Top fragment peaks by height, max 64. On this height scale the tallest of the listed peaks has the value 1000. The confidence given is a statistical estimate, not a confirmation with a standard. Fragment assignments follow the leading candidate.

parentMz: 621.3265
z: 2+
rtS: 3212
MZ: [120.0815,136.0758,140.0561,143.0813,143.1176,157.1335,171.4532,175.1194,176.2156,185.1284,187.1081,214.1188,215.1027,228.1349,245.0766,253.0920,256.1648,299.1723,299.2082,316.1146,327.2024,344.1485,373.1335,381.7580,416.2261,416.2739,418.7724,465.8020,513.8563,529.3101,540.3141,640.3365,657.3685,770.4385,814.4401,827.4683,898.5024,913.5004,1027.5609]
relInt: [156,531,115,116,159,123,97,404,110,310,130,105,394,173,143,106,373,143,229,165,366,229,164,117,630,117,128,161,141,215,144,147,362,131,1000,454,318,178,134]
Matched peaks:
* 175.1194 = y1
* 187.1081 = a2
* 215.1027 = b2
* 299.1723 = internal GLQ
* 316.1146 = internal DEA
* 344.1485 = b3
* 373.1335 = internal DEAG
* 416.2261 = y4
* 529.3101 = y5
* 640.3365 = y6-NH3
* 657.3685 = y6
* 770.4385 = y7
* 827.4683 = y8
* 898.5024 = y9
* 1027.5609 = y10
Assignment: VDEAGLQLPGSR
Estimated confidence: firm
Molecular formula: C52H88N16O19 | Monoisotopic mass: 1240.6412 Da | Precursor error: -2.2 ppm | Share of listed intensity explained: 44% | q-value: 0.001 | Protein: PI3K/PI4K catalytic domain-containing protein (PTSG_07669, F2UHF5) | Position in protein: 4203-4214 | Protein's organism: Salpingoeca rosetta

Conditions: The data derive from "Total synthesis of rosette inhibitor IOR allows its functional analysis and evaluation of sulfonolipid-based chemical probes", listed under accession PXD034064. Cleaved with trypsin.